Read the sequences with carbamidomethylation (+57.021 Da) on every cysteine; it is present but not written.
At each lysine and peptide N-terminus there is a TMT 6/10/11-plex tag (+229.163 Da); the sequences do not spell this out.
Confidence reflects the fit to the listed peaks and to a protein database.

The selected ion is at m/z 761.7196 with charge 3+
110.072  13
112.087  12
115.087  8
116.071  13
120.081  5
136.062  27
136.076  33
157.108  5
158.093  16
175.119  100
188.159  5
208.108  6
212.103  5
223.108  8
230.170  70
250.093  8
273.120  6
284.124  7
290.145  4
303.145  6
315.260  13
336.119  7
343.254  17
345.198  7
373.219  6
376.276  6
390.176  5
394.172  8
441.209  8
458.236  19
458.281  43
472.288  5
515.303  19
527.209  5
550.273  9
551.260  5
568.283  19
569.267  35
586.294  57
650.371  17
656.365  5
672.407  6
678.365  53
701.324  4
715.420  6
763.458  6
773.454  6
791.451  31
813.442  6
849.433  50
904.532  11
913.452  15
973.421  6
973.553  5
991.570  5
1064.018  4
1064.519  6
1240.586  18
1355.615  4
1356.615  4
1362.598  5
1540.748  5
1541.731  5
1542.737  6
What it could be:
  IDGYIISYREE(+14.02)DQPADR 0.45
  IDGYIISYRE(+14.02)EDQPADR 0.45
The doubt is over which residue is modified.
Taxon: Mus musculus
Matched peaks (best match): 175.119 y1, 230.170 whole tag, 586.294 y5, 678.365 b4, 849.433 b12^2, 458.281 b2, 569.267 y5-NH3, 136.076 Imm-Y, 791.451 b5, 568.283 y5-H2O, 458.236 y4, 515.303 b3, 650.371 a4, 343.254 b1, 158.093 y1-NH3, 315.260 a1, 112.087 Imm-R-NH3, 904.532 b6, 441.209 y4-NH3, 284.124 int(PAD), 336.119 int(DGY), 273.120 y2-NH3, 763.458 a5, 973.421 y8, 157.108 y1-H2O, 991.570 b7, 973.553 b7-H2O, 1362.598 y11-NH3, 290.145 y2, 701.324 y6

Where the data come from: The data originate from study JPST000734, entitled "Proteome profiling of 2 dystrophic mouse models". The material is from Mus musculus. Sample conditions: strain: C57BL/6 background; material: tibialis anterior muscle; health: mixed: healthy and Duchenne muscular dystrophy models; time: 80 weeks of age; multiplexed genotypes: wild type, mdx, mdx52 (3 mice each); fraction: IEF fraction 26. The digesting enzyme was trypsin. Fragmentation by HCD; spectra measured on Q Exactive.